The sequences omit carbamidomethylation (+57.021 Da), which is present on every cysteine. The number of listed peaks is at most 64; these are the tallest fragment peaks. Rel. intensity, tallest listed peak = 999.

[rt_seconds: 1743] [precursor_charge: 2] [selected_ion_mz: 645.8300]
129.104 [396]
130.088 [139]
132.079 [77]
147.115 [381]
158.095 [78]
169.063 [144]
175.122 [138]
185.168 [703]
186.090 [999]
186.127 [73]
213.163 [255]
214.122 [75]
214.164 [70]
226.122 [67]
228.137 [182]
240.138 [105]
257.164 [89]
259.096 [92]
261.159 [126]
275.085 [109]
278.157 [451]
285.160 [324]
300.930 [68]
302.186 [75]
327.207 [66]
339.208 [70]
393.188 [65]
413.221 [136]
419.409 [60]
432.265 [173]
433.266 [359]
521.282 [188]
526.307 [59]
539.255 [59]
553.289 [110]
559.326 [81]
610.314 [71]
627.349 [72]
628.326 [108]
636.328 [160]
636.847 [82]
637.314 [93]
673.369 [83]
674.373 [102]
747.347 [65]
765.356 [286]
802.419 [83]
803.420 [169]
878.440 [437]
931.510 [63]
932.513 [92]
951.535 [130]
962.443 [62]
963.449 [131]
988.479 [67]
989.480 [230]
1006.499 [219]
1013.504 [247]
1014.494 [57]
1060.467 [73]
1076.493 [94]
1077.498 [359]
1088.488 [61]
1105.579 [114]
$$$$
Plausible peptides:
* ANVQIEDKDMK, 0.99
Chemical formula: C53H91N15O20S
Calculated mass: 1289.6286 Da
Precursor mass error: +13.1 ppm
Explained intensity: 54%
Species: Carnobacterium divergens
Fragment matches: 186.090 (b2), 278.157 (y2), 878.440 (y7), 129.104 (y1-H2O), 147.115 (y1), 285.160 (b3), 765.356 (y6), 1013.504 (b9), 989.480 (y8-NH3), 1006.499 (y8), 521.282 (y4), 228.137 (VQ internal), 169.063 (b2-NH3), 130.088 (y1-NH3), 413.221 (b4), 1105.579 (y9), 553.289 (y9²⁺), 637.314 (precursor-NH3²⁺), 257.164 (a3), 158.095 (a2), 214.122 (NV internal), 186.127 (NV-CO internal), 610.314 (y10²⁺), 393.188 (y3), 747.347 (y6-H2O), 526.307 (b5)
Likely interfering peptide: LVNCENANLNK (2+, m/z 644.83): 213.163 (b2), 261.159 (y2), 327.207 (b3), 559.326 (y5), 673.369 (y6), 802.419 (y7), 1076.493 (y9)

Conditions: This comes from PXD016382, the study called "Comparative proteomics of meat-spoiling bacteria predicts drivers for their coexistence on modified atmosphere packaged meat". The sample: material: bacterial cells; medium: meat simulation medium; time: exponential growth phase. Peptides were produced with trypsin as the protease. Peptides were fragmented with HCD and the spectra were recorded on Q Exactive HF-X.